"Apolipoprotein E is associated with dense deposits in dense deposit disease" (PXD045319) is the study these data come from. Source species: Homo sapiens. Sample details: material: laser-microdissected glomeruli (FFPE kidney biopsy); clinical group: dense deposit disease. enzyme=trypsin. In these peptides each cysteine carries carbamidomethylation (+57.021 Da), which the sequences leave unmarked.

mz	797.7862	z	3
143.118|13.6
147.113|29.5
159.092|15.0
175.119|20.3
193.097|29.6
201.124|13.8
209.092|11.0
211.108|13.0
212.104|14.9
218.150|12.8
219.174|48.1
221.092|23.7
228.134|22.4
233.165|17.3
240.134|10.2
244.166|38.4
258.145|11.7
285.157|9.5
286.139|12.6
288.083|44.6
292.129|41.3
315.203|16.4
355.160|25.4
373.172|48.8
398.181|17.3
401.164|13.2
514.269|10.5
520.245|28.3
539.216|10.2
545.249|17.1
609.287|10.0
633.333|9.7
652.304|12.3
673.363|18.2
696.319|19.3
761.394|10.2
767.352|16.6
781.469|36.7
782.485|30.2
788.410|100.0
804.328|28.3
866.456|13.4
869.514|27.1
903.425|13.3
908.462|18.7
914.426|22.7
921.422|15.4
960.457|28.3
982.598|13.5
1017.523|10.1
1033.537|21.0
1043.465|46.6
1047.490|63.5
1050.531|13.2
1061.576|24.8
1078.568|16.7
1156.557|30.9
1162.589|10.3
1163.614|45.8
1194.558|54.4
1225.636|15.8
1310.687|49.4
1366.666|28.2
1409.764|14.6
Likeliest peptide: (-17.03)-QPPYQLRPSLFVLSPIKEPAK
How sure: 0.99
Close rivals: none
Error: +0.2 ppm
Share of listed intensity explained: 19%
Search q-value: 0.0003
Stretches of unproven order: Q1-P2, P3-R7, P8-S9, P15-E18
Assigned peaks: 147.113 -> y1; 201.124 -> y2-NH3; 209.092 -> b2; 218.150 -> y2; 315.203 -> y3; 782.485 -> y7; 866.456 -> b7; 869.514 -> y8; 982.598 -> y9; 1050.531 -> b9; 1163.614 -> b10; 1310.687 -> b11; 1409.764 -> b12
Probably mixed in: GYAFIEFASFEDAK, charge 2, m/z 797.88; its peaks: 221.092 -> b2; 292.129 -> b3; 609.287 -> y5; 696.319 -> y6; 914.426 -> y8; 1043.465 -> y9; 1156.557 -> y10